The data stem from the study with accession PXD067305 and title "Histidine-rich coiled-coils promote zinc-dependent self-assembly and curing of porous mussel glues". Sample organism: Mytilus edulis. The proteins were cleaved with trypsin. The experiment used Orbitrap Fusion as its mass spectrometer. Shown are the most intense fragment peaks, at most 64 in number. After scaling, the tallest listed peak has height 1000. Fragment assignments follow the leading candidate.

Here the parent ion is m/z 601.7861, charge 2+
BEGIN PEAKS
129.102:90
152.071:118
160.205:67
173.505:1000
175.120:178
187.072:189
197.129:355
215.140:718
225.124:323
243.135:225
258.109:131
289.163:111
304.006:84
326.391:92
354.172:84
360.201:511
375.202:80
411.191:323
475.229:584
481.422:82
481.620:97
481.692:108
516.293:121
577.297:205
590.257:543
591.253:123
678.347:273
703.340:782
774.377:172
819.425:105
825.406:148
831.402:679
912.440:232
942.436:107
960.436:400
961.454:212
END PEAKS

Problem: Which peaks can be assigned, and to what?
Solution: 175.120: y1 +R | 289.163: y2 +N | 360.201: y3 +A | 475.229: y4 +N[+0.9840] | 590.257: y5 +D | 703.340: y6 +L | 774.377: y7 +A | 831.402: y8 +G | 960.436: y9 +E | 243.135: b2 +EL | 942.436: y9-H2O | 225.124: b2-H2O | 354.172: b3-H2O | 411.191: b4-H2O | 215.140: a2 | 187.072: EG internal | 258.109: EGA internal

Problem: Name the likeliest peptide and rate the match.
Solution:
1) ELEGALDN[+0.9840]ANR, 98%